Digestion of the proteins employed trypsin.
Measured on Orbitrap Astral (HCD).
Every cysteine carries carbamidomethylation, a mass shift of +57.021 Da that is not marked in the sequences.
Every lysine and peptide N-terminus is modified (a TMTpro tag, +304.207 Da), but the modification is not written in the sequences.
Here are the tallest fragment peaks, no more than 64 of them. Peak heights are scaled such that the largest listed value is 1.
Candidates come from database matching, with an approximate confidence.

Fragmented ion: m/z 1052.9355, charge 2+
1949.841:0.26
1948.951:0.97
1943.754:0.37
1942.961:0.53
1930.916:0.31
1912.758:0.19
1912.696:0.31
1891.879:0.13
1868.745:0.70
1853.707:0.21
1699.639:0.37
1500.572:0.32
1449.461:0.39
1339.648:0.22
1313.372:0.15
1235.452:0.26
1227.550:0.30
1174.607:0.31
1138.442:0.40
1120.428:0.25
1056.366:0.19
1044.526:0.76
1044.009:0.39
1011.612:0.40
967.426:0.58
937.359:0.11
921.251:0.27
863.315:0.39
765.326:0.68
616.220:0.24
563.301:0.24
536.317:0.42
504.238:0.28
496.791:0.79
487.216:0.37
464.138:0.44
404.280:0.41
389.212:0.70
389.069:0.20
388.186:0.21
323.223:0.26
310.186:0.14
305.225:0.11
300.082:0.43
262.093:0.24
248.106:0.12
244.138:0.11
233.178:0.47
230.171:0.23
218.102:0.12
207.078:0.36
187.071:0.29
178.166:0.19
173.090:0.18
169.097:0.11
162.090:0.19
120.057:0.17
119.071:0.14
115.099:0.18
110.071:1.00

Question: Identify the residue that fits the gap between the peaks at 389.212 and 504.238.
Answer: gap=115.026; residue=aspartate (D); residue mass=115.027

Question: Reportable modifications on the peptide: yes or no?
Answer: No modification to report.

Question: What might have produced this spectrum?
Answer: VCQCDSNGDCTDVDR
Match probability: 99%

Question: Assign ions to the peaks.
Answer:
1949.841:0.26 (?)
1948.951:0.97 (?)
1943.754:0.37 (?)
1942.961:0.53 (?)
1930.916:0.31 (?)
1912.758:0.19 (?)
1912.696:0.31 (?)
1891.879:0.13 (?)
1868.745:0.70 (?)
1853.707:0.21 (?)
1699.639:0.37 (b12-NH3)
1500.572:0.32 (b10)
1449.461:0.39 (?)
1339.648:0.22 (?)
1313.372:0.15 (?)
1235.452:0.26 (y11-H2O)
1227.550:0.30 (?)
1174.607:0.31 (?)
1138.442:0.40 (y10)
1120.428:0.25 (y10-H2O)
1056.366:0.19 (?)
1044.526:0.76 (?)
1044.009:0.39 (?)
1011.612:0.40 (?)
967.426:0.58 (b5)
937.359:0.11 (y8)
921.251:0.27 (?)
863.315:0.39 (y7-NH3)
765.326:0.68 (y6)
616.220:0.24 (?)
563.301:0.24 (?)
536.317:0.42 (a2)
504.238:0.28 (y4)
496.791:0.79 (?)
487.216:0.37 (y4-NH3)
464.138:0.44 (?)
404.280:0.41 (b1)
389.212:0.70 (y3)
389.069:0.20 (?)
388.186:0.21 (?)
323.223:0.26 (?)
310.186:0.14 (?)
305.225:0.11 (?)
300.082:0.43 (?)
262.093:0.24 (?)
248.106:0.12 (?)
244.138:0.11 (?)
233.178:0.47 (?)
230.171:0.23 (?)
218.102:0.12 (?)
207.078:0.36 (?)
187.071:0.29 (?)
178.166:0.19 (?)
173.090:0.18 (?)
169.097:0.11 (?)
162.090:0.19 (?)
120.057:0.17 (?)
119.071:0.14 (?)
115.099:0.18 (?)
110.071:1.00 (?)

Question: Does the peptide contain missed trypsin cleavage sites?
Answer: Missed sites: 0.

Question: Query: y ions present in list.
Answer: y3, y4, y6, y8 and y10.

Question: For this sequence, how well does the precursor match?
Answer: By calculation the m/z is 1052.9363, which means an error of -0.8 ppm.